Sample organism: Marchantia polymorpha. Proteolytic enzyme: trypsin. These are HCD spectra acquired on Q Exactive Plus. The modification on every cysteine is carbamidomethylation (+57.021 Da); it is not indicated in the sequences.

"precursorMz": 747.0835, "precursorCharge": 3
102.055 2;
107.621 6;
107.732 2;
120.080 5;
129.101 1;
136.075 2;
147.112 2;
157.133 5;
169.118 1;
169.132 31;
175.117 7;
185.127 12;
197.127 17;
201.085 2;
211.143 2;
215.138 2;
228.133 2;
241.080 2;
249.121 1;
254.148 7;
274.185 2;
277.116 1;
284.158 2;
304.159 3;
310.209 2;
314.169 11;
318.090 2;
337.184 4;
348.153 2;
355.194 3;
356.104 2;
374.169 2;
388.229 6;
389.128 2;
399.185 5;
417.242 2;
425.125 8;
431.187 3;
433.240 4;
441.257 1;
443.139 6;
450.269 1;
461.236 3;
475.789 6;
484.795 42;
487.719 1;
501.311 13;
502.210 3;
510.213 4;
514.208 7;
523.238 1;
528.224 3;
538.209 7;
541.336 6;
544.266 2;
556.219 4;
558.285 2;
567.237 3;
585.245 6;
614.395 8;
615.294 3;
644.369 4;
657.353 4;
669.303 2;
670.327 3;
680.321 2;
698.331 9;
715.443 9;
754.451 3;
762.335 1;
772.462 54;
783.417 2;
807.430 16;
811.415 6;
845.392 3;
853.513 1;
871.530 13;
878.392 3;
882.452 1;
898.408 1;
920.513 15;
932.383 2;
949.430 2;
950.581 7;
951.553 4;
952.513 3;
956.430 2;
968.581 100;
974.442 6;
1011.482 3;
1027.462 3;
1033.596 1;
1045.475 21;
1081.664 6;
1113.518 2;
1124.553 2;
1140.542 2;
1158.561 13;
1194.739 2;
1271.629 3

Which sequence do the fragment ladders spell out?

Charge 3+ and m/z 747.0835 put the neutral mass of the precursor at 2238.229 Da.

Take water plus a proton (19.018) as the start and read the y series from the C-terminus:
y1 175.117: +156.099 = R
y2 274.185: +99.068 = V
y3 388.229: +114.044 = N
y4 501.311: +113.082 = L/I
y5 614.395: +113.084 = L/I
y6 715.443: +101.048 = T
y7 772.462: +57.019 = G
y8 871.530: +99.068 = V
y9 968.581: +97.051 = P
y10 1081.664: +113.083 = L/I
y11 1194.739: +113.075 = L/I
Subtract the last y ion from the whole peptide (MH+): 1044.50 = an open gap

We read the b series from the N-terminus, starting from a proton (1.007):
b2 185.127: +184.120 = a gap that may be A + L/I (this step gives no order)
b3 314.169: +129.042 = E
b4 461.236: +147.067 = F
b5 558.285: +97.049 = P
b6 657.353: +99.068 = V
b 974.442: +317.089 = an open gap
b 1045.475: +71.033 = A
b 1158.561: +113.086 = L/I

These singly charged ions give only part of the sequence: <gap 184.120>EFPV<gap 317.089>ALLPVGTLLNVR. Read L as L or I.

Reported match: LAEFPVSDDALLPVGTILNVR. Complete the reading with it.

184.120: LA, 184.121 by calculation
317.089: SDD, 317.086 by calculation
Total: 2238.226 Da calculated, 2238.229 Da from the precursor.

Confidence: high
Interpreted peaks: y1 +R at 175.117 | y2 +V at 274.185 | y3 +N at 388.229 | y4 +L at 501.311 | y5 +I at 614.395 | y6 +T at 715.443 | y7 +G at 772.462 | y8 +V at 871.530 | y9 +P at 968.581 | y9++ at 484.795 | y10 +L at 1081.664 | y10++ at 541.336 | y11 +L at 1194.739 | b2 +LA at 185.127 | b3 +E at 314.169 | b4 +F at 461.236 | b5 +P at 558.285 | b6 +V at 657.353 | b9 +SDD at 974.442 | b10 +A at 1045.475 | b11 +L at 1158.561 | y7-H2O at 754.451 | y8-H2O at 853.513 | y9-NH3 at 951.553 | y9-H2O++ at 475.789 | y15-NH3++ at 783.417 | b9-H2O at 956.430 | b10-H2O at 1027.462 | b11-H2O at 1140.542 | a2 at 157.133 | a4 at 433.240 | int. PV-CO at 169.132 | int. PV at 197.127 | int. AE at 201.085 | int. LP at 211.143 | int. TI at 215.138 | int. LN at 228.133 | int. EF-CO at 249.121 | int. PVG at 254.148 | int. EF at 277.116 | int. PVS at 284.158 | int. LPV at 310.209 | int. SDD at 318.090 | int. AEF at 348.153 | int. PVGT at 355.194 | int. EFP at 374.169 | int. SDDA at 389.128 | int. PVSD at 399.185 | int. PVSDD at 514.208 | int. PVSDDA at 585.245 | E immonium at 102.055 | F immonium at 120.080